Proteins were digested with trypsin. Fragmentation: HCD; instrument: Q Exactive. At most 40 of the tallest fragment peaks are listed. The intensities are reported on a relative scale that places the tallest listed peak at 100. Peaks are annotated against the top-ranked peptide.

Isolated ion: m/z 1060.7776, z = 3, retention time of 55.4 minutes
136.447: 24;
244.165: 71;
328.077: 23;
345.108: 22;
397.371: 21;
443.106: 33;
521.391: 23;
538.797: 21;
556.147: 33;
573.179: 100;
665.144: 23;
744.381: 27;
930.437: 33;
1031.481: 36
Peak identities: 244.165 [y2], 744.381 [y8], 930.437 [y10], 1031.481 [y11], 573.179 [b5], 556.147 [b5-NH3]
Proposed peptide: (ac)-ADNDDLLDYEDEEQADQQTADGATEAAPK (0.60); anything else (0.40)
Measured neutral mass: 3179.311 Da